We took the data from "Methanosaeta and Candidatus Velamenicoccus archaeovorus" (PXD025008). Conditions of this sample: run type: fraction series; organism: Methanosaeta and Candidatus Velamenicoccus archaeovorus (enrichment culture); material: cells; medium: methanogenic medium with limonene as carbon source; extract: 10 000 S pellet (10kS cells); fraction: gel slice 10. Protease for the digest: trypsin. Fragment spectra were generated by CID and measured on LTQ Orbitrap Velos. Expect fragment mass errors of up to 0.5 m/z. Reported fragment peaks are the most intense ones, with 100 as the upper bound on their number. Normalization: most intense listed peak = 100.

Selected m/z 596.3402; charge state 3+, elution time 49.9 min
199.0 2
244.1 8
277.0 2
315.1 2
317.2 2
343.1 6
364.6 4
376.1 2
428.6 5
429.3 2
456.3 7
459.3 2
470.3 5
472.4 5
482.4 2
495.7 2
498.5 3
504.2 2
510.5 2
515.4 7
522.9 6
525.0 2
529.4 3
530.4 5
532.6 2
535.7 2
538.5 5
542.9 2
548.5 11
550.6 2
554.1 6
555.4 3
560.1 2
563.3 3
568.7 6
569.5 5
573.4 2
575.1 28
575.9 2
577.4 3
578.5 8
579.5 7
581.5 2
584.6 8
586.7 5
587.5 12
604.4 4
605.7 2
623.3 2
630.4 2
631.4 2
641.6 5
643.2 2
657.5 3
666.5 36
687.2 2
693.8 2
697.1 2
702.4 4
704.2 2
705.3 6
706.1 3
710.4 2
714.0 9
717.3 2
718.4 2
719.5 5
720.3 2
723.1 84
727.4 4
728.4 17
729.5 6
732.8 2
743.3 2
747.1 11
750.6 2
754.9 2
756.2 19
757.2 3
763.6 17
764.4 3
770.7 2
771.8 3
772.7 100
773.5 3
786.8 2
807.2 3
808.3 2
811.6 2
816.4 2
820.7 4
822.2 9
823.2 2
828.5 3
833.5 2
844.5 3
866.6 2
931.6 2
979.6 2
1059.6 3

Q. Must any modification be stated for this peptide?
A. Yes: propionamide on C6.

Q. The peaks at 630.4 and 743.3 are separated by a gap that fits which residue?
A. The difference is 112.9, which corresponds to leucine or isoleucine (L/I), residue mass 113.1.

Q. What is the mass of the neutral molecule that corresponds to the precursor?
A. 1785.999 Da, where the mass equals 3 times (m/z − 1.00728).

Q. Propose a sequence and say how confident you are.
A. SGVVIC[Propionamide]LTSKPETILR
ID confidence: 99%

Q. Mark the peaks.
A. 244.1: b3+, 343.1: b4+, 456.3: b5+, 472.4: y8++, 522.9: y9++, 548.5: y14+++, 630.4: b6+, 666.5: y11++, 714.0: y12-H2O++, 723.1: y12++, 728.4: y6+, 729.5: y6+ isotope, 743.3: b7+, 763.6: y13-H2O++, 772.7: y13++, 822.2: y14++, 844.5: b8+, 931.6: b9+, 1059.6: b10+

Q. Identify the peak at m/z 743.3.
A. At m/z 743.3 the ion is b7+, which denotes the first 7 residues (SGVVICL), charge 1+.

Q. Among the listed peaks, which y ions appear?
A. y6, y8, y9, y11, y12, y13 and y14.

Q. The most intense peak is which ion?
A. m/z 772.7 corresponds to y13++, i.e. the last 13 residues (VICLTSKPETILR), charge 2+.